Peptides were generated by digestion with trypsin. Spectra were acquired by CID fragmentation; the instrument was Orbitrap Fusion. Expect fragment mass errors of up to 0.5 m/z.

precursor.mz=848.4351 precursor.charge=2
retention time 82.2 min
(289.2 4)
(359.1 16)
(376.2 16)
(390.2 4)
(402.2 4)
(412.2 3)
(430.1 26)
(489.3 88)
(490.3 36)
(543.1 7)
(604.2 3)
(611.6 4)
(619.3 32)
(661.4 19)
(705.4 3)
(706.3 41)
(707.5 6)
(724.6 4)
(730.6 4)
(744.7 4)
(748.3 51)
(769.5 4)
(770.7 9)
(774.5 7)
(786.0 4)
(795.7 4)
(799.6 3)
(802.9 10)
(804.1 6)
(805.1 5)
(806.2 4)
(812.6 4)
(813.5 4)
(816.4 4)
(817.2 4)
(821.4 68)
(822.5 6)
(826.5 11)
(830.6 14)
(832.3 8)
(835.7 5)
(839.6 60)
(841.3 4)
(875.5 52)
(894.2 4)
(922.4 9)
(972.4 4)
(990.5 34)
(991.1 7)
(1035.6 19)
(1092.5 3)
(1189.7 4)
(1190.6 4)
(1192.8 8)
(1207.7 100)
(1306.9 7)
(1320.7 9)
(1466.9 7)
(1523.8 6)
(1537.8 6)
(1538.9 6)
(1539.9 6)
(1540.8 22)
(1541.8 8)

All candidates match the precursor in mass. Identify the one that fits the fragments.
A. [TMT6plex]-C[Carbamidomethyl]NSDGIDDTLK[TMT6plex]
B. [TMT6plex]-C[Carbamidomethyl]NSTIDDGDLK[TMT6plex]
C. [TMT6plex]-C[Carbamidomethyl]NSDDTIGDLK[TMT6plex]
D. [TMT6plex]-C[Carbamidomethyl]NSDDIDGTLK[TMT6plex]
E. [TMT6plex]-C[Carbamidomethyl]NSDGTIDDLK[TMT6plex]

Candidate C: [TMT6plex]-C[Carbamidomethyl]NSDDTIGDLK[TMT6plex]. A count of matched b and y ions gives 11 for A, 12 for B, 17 for C, 11 for D and 12 for E.

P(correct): 99%
Labelled peaks: 376.2 = y1; 489.3 = y2; 661.4 = y4; 774.5 = y5; 875.5 = y6; 990.5 = y7; 1192.8 = y9; 390.2 = b1; 706.3 = b4; 821.4 = b5; 922.4 = b6; 1035.6 = b7; 1092.5 = b8; 1207.7 = b9; 1320.7 = b10; 1190.6 = b9-NH3; 839.6 = precursor-H2O++; 490.3 = y2 iso1; 822.5 = b5 iso1